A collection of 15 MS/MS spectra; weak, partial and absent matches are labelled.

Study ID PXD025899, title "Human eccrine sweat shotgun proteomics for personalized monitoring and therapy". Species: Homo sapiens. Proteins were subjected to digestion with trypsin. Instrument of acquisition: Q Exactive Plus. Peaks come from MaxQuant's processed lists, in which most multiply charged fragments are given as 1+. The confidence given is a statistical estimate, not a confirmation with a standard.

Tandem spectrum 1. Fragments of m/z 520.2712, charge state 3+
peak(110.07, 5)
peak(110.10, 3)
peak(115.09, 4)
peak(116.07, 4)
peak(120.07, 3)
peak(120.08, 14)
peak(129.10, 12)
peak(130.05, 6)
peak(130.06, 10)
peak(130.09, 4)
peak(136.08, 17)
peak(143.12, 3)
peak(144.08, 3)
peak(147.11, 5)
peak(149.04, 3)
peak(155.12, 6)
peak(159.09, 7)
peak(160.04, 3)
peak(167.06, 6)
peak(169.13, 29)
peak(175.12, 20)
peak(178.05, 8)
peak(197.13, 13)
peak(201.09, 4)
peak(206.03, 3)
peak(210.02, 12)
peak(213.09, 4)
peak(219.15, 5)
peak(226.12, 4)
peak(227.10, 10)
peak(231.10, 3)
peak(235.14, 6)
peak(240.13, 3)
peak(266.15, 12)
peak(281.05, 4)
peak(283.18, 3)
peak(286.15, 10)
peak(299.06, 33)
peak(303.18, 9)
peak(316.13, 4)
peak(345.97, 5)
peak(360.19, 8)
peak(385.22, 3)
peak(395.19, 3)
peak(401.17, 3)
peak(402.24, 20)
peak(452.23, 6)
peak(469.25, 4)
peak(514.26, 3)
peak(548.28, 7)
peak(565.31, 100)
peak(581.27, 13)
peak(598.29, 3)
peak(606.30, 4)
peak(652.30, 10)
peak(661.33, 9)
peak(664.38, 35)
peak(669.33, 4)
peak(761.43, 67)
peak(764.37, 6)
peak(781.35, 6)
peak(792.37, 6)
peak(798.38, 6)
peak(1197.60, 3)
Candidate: (+26.02)-QKWEAEPVYVQR
Conf.: fairly confident
Modified residues: an acetaldehyde adduct on the N-terminus
Error: -1.4 ppm
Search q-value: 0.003
Organism: Homo sapiens
Observed mass: 1557.792 Da
Residues the ladder does not order: Q1-K2
Ion assignments: 136.08 [Imm-Y] | 159.09 [Imm-W] | 169.13 [int(PV-28)] | 175.12 [y1] | 197.13 [int(PV)] | 201.09 [int(EA)] | 227.10 [int(EP)] | 266.15 [b2-17] | 283.18 [b2] | 286.15 [y2-17] | 303.18 [y2] | 316.13 [int(WE)] | 360.19 [int(PVY)] | 385.22 [y3-17] | 402.24 [y3] | 452.23 [b3-17] | 469.25 [b3] | 548.28 [y4-17] | 565.31 [y4] | 581.27 [b4-17] | 598.29 [b4] | 652.30 [b5-17] | 664.38 [y5] | 669.33 [b5] | 761.43 [y6] | 781.35 [b6-17] | 798.38 [b6]

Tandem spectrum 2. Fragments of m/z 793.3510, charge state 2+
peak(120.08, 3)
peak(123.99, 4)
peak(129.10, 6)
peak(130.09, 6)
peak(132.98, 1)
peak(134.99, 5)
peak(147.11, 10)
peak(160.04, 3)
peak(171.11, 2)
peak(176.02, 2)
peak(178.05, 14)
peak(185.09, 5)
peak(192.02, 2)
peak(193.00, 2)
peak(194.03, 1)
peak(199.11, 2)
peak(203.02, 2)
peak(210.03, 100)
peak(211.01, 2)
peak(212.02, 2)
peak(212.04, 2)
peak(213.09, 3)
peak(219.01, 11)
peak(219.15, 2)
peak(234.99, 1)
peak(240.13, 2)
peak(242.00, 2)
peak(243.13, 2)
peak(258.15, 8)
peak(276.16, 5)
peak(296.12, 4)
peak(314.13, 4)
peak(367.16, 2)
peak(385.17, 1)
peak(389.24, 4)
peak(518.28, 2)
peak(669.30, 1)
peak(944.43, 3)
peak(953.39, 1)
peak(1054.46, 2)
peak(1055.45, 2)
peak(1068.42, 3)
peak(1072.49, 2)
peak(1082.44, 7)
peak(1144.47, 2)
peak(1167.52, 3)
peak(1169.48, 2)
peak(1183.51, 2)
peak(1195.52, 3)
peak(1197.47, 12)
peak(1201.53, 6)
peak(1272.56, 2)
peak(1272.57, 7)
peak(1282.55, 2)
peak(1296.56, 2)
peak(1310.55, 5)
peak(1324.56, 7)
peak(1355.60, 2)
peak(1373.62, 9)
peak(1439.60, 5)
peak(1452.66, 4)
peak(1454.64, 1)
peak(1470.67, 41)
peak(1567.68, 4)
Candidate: unknown
Observed mass: 1584.687 Da

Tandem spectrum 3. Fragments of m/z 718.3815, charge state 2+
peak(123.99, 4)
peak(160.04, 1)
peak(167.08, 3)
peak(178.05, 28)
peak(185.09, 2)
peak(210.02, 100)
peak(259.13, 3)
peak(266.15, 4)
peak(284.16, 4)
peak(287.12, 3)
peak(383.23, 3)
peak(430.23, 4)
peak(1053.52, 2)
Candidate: PSVVVTSHQAPGEK
Conf.: fairly confident
Modified residues: none
Error: +1.2 ppm
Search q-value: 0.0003
Organism: Homo sapiens
Observed mass: 1434.748 Da
Peptide ends: one end was not made by the enzyme
Residues the ladder does not order: P1-S2, V5-A10, P11-K14
Ion assignments: 167.08 [b2-18] | 185.09 [b2] | 259.13 [y2-17] | 266.15 [b3-18] | 284.16 [b3] | 383.23 [b4] | 430.23 [y4] | 1053.52 [y10]

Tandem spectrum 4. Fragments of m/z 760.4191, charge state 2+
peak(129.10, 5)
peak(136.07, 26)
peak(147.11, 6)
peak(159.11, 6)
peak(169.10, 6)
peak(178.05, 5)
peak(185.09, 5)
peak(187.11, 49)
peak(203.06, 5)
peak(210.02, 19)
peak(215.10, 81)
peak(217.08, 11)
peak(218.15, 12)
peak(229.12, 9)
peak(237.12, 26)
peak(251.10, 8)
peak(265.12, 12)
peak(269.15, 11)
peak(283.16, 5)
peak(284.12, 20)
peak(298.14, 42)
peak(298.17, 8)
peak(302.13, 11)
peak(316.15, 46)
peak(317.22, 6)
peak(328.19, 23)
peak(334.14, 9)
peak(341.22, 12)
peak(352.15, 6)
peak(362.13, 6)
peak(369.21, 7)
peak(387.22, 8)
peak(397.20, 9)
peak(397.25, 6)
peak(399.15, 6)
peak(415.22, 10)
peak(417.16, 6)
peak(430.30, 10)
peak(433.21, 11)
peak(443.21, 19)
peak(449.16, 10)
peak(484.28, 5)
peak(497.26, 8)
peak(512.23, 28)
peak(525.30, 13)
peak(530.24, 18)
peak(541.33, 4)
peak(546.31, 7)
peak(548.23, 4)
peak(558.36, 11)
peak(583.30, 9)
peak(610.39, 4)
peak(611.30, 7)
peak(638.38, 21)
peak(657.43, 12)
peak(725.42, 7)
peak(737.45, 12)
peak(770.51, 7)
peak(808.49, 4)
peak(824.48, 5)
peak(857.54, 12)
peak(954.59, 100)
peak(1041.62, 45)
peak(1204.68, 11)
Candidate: VDTYSPSLVQLVAK
Conf.: confident
Modified residues: none
Error: -3.8 ppm
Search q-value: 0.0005
Organism: Homo sapiens
Observed mass: 1518.824 Da
Peptide ends: one end was not made by the enzyme
Residues the ladder does not order: V1-D2
Ion assignments: 129.10 [y1-18] | 136.07 [Imm-Y] | 147.11 [y1] | 185.09 [int(SP)] | 187.11 [a2] | 215.10 [b2] | 217.08 [int(DT)] | 218.15 [y2] | 237.12 [int(TY-28)] | 251.10 [int(YS)] | 265.12 [int(TY)] | 298.14 [b3-18] | 298.17 [int(PSL)] | 316.15 [b3] | 317.22 [y3] | 334.14 [int(TYS-18)] | 341.22 [int(LVQ)] | 352.15 [int(TYS)] | 430.30 [y4] | 525.30 [int(PSLVQ)] | 541.33 [y5-17] | 548.23 [b5-18] | 558.36 [y5] | 638.38 [int(PSLVQL)] | 657.43 [y6] | 770.51 [y7] | 857.54 [y8] | 954.59 [y9] | 1041.62 [y10] | 1204.68 [y11]

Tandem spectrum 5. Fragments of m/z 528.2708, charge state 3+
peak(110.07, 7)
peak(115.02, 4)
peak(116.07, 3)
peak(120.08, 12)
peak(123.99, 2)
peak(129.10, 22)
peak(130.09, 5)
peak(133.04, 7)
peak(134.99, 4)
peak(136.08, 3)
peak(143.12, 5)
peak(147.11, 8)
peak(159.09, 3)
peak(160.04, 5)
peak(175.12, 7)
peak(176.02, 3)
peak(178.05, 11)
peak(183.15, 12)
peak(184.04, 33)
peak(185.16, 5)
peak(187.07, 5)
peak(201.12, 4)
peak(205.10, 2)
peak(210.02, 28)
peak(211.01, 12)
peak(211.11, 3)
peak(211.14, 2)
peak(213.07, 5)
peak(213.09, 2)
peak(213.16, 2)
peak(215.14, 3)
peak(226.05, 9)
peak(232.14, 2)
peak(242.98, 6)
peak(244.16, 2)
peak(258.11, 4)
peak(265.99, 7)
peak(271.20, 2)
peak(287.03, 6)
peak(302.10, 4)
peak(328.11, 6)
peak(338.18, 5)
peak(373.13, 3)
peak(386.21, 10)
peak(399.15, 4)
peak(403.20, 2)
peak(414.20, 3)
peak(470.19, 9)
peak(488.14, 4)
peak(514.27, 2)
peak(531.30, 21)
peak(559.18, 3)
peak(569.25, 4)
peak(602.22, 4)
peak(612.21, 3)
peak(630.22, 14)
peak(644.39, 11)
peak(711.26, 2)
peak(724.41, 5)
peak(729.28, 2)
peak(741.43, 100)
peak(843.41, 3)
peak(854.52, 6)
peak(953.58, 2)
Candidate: C(+57.02)PDDAAVIPIKNNR
Conf.: confident
Modified residues: carbamidomethylation on C1
Error: -1.7 ppm
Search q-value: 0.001
Organism: Homo sapiens
Observed mass: 1581.791 Da
Peptide ends: one end was not made by the enzyme
Residues the ladder does not order: C1-D4, P9-I10
Ion assignments: 133.04 [a1] | 175.12 [y1] | 258.11 [int(DAA)] | 302.10 [int(DDA)] | 328.11 [int(PDD)] | 399.15 [int(PDDA)] | 403.20 [y3] | 470.19 [int(PDDAA)] | 488.14 [b4] | 514.27 [y4-17] | 531.30 [y4] | 559.18 [b5] | 569.25 [int(PDDAAV)] | 602.22 [a6] | 612.21 [b6-18] | 630.22 [b6] | 724.41 [y6-17] | 729.28 [b7] | 741.43 [y6] | 854.52 [y7] | 953.58 [y8]

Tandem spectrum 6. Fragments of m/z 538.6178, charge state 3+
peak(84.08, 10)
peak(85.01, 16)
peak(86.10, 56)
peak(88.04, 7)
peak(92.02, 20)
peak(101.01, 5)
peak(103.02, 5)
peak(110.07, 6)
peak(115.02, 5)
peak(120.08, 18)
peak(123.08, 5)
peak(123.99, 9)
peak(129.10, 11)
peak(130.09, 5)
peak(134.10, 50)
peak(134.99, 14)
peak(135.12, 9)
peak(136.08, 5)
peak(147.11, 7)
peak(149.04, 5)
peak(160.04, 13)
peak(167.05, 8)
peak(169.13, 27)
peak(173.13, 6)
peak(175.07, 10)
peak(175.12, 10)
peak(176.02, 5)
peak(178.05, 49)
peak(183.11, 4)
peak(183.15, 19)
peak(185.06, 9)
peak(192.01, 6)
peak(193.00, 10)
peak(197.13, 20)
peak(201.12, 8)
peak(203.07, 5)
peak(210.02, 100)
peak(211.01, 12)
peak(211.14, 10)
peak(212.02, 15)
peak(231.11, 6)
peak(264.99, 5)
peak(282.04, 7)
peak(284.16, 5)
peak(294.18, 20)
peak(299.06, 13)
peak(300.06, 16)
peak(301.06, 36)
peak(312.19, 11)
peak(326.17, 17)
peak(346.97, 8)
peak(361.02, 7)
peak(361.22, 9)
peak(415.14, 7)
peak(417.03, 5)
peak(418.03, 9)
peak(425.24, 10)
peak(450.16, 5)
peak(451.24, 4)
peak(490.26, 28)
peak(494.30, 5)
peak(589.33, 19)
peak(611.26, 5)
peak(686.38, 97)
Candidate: DSDPITVTVPVEVSR
Conf.: confident
Modified residues: none
Error: +0.5 ppm
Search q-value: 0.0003
Organism: Homo sapiens
Observed mass: 1612.832 Da
Peptide ends: one end was not made by the enzyme
Residues the ladder does not order: D1-S2, D3-P4, I5-V9, V13-S14
Ion assignments: 86.10 [Imm-L/I] | 88.04 [a1] | 175.07 [a2] | 175.12 [y1] | 185.06 [b2-18] | 203.07 [b2] | 294.18 [int(PIT-18)] | 312.19 [int(PIT)] | 326.17 [int(DPI)] | 361.22 [y3] | 415.14 [b4] | 425.24 [int(VPVE)] | 490.26 [y4] | 589.33 [y5] | 611.26 [b6-18] | 686.38 [y6]

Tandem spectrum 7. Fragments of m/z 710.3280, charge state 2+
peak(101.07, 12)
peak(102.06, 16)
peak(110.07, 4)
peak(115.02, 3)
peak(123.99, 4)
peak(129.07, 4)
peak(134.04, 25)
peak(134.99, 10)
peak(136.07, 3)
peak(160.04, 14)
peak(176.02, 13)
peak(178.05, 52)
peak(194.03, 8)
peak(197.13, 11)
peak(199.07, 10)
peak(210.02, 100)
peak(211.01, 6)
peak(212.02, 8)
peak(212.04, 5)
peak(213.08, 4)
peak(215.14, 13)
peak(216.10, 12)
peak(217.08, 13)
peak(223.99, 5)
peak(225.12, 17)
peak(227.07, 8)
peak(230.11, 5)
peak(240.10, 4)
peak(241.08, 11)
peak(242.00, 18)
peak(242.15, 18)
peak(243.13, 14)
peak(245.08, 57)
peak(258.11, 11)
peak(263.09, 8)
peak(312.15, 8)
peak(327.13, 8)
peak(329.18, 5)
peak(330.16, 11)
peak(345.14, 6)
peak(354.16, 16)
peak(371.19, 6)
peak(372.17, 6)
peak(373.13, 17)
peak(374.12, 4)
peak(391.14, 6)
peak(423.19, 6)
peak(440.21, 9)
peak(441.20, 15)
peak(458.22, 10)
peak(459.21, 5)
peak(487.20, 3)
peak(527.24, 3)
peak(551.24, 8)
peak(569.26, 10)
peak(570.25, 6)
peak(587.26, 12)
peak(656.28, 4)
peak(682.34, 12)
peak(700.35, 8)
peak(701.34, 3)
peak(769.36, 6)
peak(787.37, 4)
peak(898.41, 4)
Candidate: ELESQISELQED
Conf.: confident
Modified residues: none
Error: +0.1 ppm
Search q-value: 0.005
Organism: Homo sapiens
Observed mass: 1418.641 Da
Peptide ends: one end was not made by the enzyme
Residues the ladder does not order: E1-L2, E8-L9
Ion assignments: 101.07 [Imm-Q] | 102.06 [a1] | 134.04 [y1] | 215.14 [a2] | 225.12 [b2-18] | 243.13 [b2] | 245.08 [y2-18] | 263.09 [y2] | 312.15 [int(LES-18)] | 327.13 [int(ESQ-18)] | 329.18 [int(SQI)] | 330.16 [int(LES)] | 345.14 [int(ESQ)] | 354.16 [b3-18] | 371.19 [int(ELQ)] | 372.17 [b3] | 373.13 [y3-18] | 374.12 [y3-17] | 391.14 [y3] | 441.20 [b4-18] | 458.22 [int(LESQ)] | 459.21 [b4] | 487.20 [y4-17] | 569.26 [b5-18] | 570.25 [b5-17] | 587.26 [b5] | 682.34 [b6-18] | 700.35 [b6] | 769.36 [b7-18] | 787.37 [b7] | 898.41 [b8-18]

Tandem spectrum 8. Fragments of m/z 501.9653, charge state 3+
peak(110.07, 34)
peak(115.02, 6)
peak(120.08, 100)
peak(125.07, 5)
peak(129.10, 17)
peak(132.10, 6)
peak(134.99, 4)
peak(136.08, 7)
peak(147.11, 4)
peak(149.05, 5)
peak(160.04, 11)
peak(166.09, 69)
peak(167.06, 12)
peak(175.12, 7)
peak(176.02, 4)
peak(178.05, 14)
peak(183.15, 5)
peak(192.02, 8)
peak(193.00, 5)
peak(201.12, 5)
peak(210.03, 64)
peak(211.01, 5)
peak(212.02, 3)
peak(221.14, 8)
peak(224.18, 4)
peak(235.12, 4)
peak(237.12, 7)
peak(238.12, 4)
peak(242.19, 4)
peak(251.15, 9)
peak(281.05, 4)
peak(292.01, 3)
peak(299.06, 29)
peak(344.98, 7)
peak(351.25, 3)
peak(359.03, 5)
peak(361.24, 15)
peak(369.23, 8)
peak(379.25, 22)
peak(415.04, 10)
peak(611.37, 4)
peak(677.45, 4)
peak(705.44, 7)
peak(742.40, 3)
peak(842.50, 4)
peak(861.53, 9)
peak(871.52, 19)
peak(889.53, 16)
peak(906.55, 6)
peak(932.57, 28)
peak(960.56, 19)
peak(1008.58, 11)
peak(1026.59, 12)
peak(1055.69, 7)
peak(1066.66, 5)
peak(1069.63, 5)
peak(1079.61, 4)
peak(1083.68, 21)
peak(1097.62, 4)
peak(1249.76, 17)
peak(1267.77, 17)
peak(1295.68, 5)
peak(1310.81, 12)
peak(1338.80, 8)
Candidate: KLHPIQRPIPSAF
Conf.: leaning
Observed mass: 1502.874 Da
Ion assignments: 110.07 [Imm-H] | 120.08 [Imm-F] | 166.09 [y1] | 224.18 [b2-18] | 235.12 [int(HP)] | 237.12 [y2] | 242.19 [b2] | 251.15 [int(LH)] | 351.25 [a3] | 361.24 [b3-18] | 379.25 [b3] | 705.44 [int(PIQRPI)] | 1055.69 [a9] | 1066.66 [b9-17] | 1083.68 [b9] | 1249.76 [b11-18] | 1267.77 [b11] | 1310.81 [a12] | 1338.80 [b12]

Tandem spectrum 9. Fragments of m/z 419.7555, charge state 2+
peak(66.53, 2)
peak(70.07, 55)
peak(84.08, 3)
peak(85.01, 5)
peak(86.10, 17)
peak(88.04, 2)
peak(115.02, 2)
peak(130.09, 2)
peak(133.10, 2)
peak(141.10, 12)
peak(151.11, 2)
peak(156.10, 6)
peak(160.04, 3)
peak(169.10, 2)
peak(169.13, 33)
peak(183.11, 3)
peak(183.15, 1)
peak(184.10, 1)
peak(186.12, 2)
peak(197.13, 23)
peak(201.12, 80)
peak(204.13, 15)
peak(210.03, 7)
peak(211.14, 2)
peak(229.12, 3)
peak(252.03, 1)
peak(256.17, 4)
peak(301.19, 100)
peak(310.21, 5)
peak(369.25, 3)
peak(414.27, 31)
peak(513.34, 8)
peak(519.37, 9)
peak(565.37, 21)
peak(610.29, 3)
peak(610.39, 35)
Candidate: VPEVPKVA
Conf.: tentative
Observed mass: 837.496 Da
Ion assignments: 70.07 [Imm-P] | 84.08 [Imm-K-17] | 169.13 [a2] | 197.13 [b2] | 414.27 [y4] | 513.34 [y5]

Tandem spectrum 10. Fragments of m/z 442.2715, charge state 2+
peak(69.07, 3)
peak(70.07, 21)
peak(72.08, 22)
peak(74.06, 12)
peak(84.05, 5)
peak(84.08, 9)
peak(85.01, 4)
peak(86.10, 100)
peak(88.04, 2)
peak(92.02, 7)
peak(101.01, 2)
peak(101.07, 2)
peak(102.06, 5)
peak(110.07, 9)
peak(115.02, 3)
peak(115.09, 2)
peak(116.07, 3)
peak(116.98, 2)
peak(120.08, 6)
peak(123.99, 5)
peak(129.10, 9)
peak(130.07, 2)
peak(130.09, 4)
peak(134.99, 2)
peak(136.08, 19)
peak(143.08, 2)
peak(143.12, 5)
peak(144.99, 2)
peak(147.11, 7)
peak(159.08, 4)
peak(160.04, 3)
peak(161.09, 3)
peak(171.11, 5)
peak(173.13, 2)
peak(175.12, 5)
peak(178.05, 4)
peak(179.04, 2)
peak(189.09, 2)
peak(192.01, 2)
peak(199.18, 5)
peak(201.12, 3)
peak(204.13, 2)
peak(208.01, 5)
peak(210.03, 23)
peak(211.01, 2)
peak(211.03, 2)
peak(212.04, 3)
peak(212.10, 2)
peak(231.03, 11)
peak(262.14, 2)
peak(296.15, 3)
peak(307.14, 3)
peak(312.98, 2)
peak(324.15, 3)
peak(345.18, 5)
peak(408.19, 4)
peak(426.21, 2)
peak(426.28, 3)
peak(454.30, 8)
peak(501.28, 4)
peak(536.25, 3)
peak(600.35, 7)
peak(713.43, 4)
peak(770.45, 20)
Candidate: IGLVRPGTA
Conf.: leaning
Observed mass: 882.528 Da
Ion assignments: 70.07 [Imm-P] | 72.08 [Imm-V] | 74.06 [Imm-T] | 86.10 [Imm-L/I] | 143.12 [a2] | 159.08 [int(GT)] | 171.11 [b2] | 345.18 [y4] | 426.28 [int(GLVR)] | 501.28 [y5] | 600.35 [y6] | 713.43 [y7] | 770.45 [y8]

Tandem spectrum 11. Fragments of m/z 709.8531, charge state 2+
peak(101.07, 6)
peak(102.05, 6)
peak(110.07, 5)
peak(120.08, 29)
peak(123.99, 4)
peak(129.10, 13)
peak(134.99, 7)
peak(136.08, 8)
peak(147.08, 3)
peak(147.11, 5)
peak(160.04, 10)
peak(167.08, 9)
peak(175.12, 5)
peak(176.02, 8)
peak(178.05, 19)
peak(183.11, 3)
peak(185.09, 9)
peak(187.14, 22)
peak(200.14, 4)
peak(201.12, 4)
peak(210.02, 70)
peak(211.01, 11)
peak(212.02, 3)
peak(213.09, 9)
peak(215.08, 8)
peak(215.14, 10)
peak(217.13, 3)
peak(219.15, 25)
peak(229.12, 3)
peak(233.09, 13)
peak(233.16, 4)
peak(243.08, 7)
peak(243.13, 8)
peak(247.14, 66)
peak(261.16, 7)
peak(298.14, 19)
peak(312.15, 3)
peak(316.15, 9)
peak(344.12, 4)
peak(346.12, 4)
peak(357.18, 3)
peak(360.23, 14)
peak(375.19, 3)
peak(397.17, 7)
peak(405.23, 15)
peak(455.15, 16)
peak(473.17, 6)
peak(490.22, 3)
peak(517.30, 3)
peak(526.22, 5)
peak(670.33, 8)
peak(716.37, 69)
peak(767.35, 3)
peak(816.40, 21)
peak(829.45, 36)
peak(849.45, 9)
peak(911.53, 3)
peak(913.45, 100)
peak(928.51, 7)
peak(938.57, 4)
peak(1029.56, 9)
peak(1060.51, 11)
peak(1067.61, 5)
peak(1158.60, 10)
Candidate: EMETVIPVDVMR
Conf.: confident
Modified residues: none
Error: -2.0 ppm
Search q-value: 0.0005
Organism: Homo sapiens
Observed mass: 1417.692 Da
Peptide ends: one end was not made by the enzyme
Residues the ladder does not order: E1-M2, P7-D9, V10-M11
Ion assignments: 102.05 [a1] | 175.12 [y1] | 233.09 [a2] | 243.08 [b2-18] | 312.15 [int(PVD)] | 405.23 [y3] | 473.17 [b4-18] | 716.37 [y6] | 829.45 [y7] | 928.51 [y8] | 1029.56 [y9] | 1158.60 [y10]

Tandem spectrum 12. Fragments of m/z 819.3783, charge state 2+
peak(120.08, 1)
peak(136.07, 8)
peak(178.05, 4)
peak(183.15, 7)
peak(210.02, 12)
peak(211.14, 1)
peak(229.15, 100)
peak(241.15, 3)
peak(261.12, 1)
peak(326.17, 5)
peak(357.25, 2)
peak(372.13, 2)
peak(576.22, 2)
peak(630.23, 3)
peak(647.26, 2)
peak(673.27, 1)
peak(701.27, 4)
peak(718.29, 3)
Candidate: NMC(+57.02)GLAAC(+57.02)ASYPIPL
Conf.: fairly confident
Modified residues: carbamidomethylation on C3 and carbamidomethylation on C8
Error: +0.5 ppm
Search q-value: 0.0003
Organism: Homo sapiens
Observed mass: 1636.742 Da
Peptide ends: one end was not made by the enzyme
Residues the ladder does not order: N1-L5, C8-I13, P14-L15
Ion assignments: 136.07 [Imm-Y] | 229.15 [y2] | 576.22 [b5] | 630.23 [b6-17] | 647.26 [b6] | 701.27 [b7-17] | 718.29 [b7]

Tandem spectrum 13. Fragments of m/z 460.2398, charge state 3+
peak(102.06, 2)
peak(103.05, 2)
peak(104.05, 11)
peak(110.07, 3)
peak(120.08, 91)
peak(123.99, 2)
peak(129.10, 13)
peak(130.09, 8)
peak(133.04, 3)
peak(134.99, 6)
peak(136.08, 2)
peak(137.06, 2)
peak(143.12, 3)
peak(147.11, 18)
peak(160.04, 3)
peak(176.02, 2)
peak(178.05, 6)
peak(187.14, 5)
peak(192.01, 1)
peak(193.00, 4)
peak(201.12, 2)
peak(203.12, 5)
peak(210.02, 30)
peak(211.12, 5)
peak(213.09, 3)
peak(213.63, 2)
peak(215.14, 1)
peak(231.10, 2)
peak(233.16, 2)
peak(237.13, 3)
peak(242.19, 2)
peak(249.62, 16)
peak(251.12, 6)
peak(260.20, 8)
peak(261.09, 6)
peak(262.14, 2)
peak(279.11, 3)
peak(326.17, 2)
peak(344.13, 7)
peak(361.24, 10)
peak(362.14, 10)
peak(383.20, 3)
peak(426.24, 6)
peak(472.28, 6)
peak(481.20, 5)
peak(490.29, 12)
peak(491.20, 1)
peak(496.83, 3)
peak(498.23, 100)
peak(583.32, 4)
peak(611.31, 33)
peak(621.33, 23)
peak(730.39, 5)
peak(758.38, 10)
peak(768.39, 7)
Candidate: (+26.02)-AREDIFMETLK
Conf.: fairly confident
Modified residues: an acetaldehyde adduct on the N-terminus
Error: +1.0 ppm
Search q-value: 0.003
Organism: Homo sapiens
Observed mass: 1377.698 Da
Residues the ladder does not order: A1-E3
Ion assignments: 102.06 [Imm-E] | 104.05 [Imm-M] | 120.08 [Imm-F] | 129.10 [y1-18] | 130.09 [y1-17] | 147.11 [y1] | 187.14 [int(TL-28)] | 213.09 [int(ET-18)] | 215.14 [int(TL)] | 231.10 [int(ET)] | 237.13 [b2-17] | 242.19 [y2-18] | 249.62 [b4(2+)] | 251.12 [int(FM-28)] | 260.20 [y2] | 261.09 [int(ME)] | 279.11 [int(FM)] | 344.13 [int(MET-18)] | 361.24 [y3] | 362.14 [int(MET)] | 383.20 [b3] | 472.28 [y4-18] | 481.20 [b4-17] | 490.29 [y4] | 498.23 [b4] | 583.32 [a5] | 611.31 [b5] | 621.33 [y5] | 730.39 [a6] | 758.38 [b6] | 768.39 [y6]

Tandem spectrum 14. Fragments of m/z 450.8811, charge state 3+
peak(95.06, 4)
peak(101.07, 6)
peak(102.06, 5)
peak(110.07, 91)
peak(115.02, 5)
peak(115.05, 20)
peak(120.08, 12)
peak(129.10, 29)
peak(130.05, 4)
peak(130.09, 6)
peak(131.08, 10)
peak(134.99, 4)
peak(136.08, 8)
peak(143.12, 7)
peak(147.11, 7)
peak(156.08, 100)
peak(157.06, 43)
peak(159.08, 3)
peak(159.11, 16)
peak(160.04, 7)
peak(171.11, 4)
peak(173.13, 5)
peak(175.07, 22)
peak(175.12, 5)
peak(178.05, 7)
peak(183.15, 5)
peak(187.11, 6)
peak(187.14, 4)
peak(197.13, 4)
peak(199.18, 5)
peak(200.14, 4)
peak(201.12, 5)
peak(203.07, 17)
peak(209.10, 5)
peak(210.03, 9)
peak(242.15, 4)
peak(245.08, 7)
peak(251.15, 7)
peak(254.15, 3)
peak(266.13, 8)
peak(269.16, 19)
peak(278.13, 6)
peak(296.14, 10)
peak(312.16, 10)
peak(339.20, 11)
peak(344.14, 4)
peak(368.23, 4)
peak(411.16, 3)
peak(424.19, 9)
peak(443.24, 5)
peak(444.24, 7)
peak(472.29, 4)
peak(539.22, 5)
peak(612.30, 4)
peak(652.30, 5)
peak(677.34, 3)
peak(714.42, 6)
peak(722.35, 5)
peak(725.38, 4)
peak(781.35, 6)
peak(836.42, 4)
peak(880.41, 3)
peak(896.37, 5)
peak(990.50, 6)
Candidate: SDSAHQIDEVLH
Conf.: confident
Modified residues: none
Error: +0.2 ppm
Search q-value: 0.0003
Organism: Homo sapiens
Observed mass: 1349.621 Da
Peptide ends: one end was not made by the enzyme
Residues the ladder does not order: S1-D2, S3-A4, H5-Q6, D8-E9
Ion assignments: 101.07 [Imm-Q] | 102.06 [Imm-E] | 110.07 [Imm-H] | 131.08 [int(SA-28)] | 156.08 [y1] | 159.08 [int(SA)] | 175.07 [a2] | 203.07 [b2] | 209.10 [int(AH)] | 242.15 [int(QI)] | 245.08 [int(DE)] | 251.15 [y2-18] | 266.13 [int(HQ)] | 269.16 [y2] | 278.13 [int(SAH-18)] | 296.14 [int(SAH)] | 344.14 [int(DEV)] | 368.23 [y3] | 411.16 [int(DSAH)] | 424.19 [int(SAHQ)] | 612.30 [y5] | 725.38 [y6] | 990.50 [y8]

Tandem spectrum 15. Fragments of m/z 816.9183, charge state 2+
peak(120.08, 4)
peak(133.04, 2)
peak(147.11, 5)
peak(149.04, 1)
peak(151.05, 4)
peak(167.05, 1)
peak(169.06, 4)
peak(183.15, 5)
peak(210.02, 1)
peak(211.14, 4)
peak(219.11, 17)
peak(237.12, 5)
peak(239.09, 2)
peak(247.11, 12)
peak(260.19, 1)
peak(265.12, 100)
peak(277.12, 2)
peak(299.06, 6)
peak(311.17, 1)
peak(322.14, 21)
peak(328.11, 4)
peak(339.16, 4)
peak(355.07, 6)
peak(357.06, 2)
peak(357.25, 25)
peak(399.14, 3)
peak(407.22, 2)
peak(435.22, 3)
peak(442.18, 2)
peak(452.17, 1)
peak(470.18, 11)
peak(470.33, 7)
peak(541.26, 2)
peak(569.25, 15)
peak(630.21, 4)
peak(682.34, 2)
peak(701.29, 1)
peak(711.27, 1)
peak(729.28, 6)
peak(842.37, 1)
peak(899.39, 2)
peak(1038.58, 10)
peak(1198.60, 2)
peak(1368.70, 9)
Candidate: ELGIC(+57.02)PDDAAVIPIK and a sodium ion in place of a proton (+21.982 Da), position not fixed by the fragments
Conf.: fairly confident
Organism: Homo sapiens
Observed mass: 1631.822 Da
Ion assignments: 133.04 [Imm-C(cam)] | 147.11 [y1] | 183.15 [int(IP-28)] | 211.14 [int(IP)] | 237.12 [a2] | 247.11 [b2-18] | 260.19 [y2] | 265.12 [b2] | 322.14 [b3] | 328.11 [int(PDD)] | 357.25 [y3] | 407.22 [a4] | 435.22 [b4] | 470.18 [int(PDDAA)] | 470.33 [y4] | 569.25 [int(PDDAAV)] | 1038.58 [y10] | 1198.60 [y11] | 1368.70 [y13]